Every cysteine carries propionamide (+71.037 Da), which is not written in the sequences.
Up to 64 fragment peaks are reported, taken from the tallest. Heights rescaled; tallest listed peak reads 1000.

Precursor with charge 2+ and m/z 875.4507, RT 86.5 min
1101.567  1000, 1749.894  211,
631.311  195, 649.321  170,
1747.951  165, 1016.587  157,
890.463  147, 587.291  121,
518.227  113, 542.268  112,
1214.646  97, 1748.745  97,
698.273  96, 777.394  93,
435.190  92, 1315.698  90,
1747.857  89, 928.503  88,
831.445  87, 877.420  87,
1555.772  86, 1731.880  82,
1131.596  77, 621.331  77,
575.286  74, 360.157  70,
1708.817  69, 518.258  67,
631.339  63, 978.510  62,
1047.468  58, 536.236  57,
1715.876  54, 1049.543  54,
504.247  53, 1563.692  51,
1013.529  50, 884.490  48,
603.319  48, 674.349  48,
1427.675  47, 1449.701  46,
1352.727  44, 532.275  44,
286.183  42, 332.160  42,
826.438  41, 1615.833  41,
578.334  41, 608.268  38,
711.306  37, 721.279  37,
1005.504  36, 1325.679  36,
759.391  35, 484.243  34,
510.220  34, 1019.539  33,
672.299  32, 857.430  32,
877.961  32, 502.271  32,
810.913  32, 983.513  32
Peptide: ASFETLPNISDLCLR [90%]
Chemical formula: C76H124N20O25S
Calculated mass: 1748.8767 Da
Precursor error: +5.8 ppm
Matched intensity: 38%
Organism: Homo sapiens
Neutral mass: 1748.887 Da
Peak identities: 435.190 b4; 518.227 b5-18; 536.236 b5; 631.311 b6-18; 649.321 b6; 759.391 y6-18; 777.394 y6; 890.463 y7; 1101.567 y9; 1214.646 y10; 1315.698 y11

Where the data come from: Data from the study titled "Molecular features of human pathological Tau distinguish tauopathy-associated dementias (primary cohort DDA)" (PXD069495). The biological source of the sample is Homo sapiens. The digest was prepared with trypsin. Spectrometer: timsTOF Pro.